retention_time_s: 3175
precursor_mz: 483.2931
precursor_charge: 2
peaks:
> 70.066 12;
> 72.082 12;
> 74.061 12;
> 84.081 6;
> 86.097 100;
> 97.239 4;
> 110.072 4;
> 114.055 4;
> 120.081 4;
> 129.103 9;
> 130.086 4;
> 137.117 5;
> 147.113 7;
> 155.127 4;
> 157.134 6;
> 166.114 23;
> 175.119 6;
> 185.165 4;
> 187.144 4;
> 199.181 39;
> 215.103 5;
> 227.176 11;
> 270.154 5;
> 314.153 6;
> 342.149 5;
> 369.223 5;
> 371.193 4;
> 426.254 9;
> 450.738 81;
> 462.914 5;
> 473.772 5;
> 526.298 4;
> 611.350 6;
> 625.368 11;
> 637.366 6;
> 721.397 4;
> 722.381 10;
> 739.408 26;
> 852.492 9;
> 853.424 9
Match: IIQEIVDK(+8) (prob. 0.99)
Calculated monoisotopic mass: 964.5684 Da | Backbone bonds with an ion: 6 of 7 | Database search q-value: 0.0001 | From protein: Fragile X messenger ribonucleoprotein 1 homolog (Fmr1, Q9NFU0) | Residues whose order the peaks leave open: E4-I5
Annotated peaks: 72.082 immonium V; 86.097 immonium L/I; 137.117 y1-H2O; 155.127 y1; 199.181 a2; 215.103 internal-VD; 227.176 b2; 270.154 y2; 369.223 y3; 371.193 internal-IQE; 611.350 y5; 721.397 y6-H2O; 722.381 y6-NH3; 739.408 y6; 852.492 y7

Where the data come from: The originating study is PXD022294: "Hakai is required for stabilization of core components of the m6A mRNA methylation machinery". The sample was sourced from Drosophila melanogaster. Experimental condition: strain: S2R+; material: cells; silac mix: Hakai knockdown (heavy) vs lacZ control knockdown (light), forward. Cleavage enzyme: trypsin. Instrument: Q Exactive Plus (fragmentation by HCD).